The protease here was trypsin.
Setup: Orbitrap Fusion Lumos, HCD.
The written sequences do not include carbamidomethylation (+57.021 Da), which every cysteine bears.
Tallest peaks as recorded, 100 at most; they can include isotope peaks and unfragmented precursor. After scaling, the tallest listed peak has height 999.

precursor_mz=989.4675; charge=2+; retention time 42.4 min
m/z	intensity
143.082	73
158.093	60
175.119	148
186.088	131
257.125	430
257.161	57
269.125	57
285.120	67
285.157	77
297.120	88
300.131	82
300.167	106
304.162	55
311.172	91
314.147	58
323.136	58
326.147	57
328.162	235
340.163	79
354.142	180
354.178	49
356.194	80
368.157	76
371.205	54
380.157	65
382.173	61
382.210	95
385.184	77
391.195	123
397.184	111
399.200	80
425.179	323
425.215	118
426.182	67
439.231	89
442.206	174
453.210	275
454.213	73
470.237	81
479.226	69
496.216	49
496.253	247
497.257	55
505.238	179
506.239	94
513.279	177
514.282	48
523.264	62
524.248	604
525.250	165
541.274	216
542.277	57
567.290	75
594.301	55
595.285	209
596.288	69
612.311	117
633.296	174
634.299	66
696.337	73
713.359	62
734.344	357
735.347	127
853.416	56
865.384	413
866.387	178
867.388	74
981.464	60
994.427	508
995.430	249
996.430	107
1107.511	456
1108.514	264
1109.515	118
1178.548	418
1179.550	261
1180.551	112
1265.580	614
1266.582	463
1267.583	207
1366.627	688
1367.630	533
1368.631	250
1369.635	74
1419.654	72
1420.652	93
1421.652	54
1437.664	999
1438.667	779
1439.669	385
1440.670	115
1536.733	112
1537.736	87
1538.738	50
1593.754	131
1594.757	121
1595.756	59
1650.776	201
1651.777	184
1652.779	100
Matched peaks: 1437.664 y13 | 1438.667 y13 M+1 | 1366.627 y12 | 1265.580 y11 | 524.248 b7-NH3 | 1367.630 y12 M+1 | 994.427 y8 | 1266.582 y11 M+1 | 1107.511 y9 | 257.125 b3 | 1178.548 y10 | 865.384 y7 | 1439.669 y13 M+2 | 734.344 y6 | 425.179 b6-NH3 | 1108.514 y9 M+1 | 1179.550 y10 M+1 | 1368.631 y12 M+2 | 995.430 y8 M+1 | 328.162 b4 | 541.274 b7 | 595.285 b8-NH3 | 1267.583 y11 M+2 | 1650.776 y16 | 1651.777 y16 M+1 | 505.238 y4 | 866.387 y7 M+1 | 513.279 a7 | 633.296 y5 | 442.206 b6 | 525.250 b7-NH3 M+1 | 175.119 y1 | 186.088 int AN | 1593.754 y15 | 735.347 y6 M+1 | 391.195 y3 | 1594.757 y15 M+1 | 1109.515 y9 M+2 | 612.311 b8 | 1440.670 y13 M+3 | 1536.733 y14 | 1180.551 y10 M+2 | 996.430 y8 M+2 | 300.167 a4 | 1652.779 y16 M+2 | 506.239 y4 M+1 | 1420.652 y13-NH3 | 1537.736 y14 M+1 | 300.131 int NAGG | 385.184 b5 | 285.157 int AGGV | 368.157 b5-NH3 | 867.388 y7 M+2 | 1369.635 y12 M+3 | 696.337 b9-NH3 | 143.082 b2 | 1419.654 y13-H2O | 596.288 b8-NH3 M+1 | 426.182 b6-NH3 M+1 | 634.299 y5 M+1 | 523.264 b7-H2O | 713.359 b9 | 158.093 y1-NH3 | 1595.756 y15 M+2 | 314.147 int ANAG | 542.277 b7 M+1 | 853.416 b11-H2O | 594.301 b8-H2O | 304.162 y2 | 1421.652 y13-NH3 M+1 | 1538.738 y14 M+2 | 514.282 a7 M+1
First choice: AANAGGVATSALEMTQNSER
ID confidence: secure
Modifications: none
Calculated mass: 1976.9222 Da
Matched intensity: 85%
Bond coverage: 18 of 19
Order not shown by the fragments: none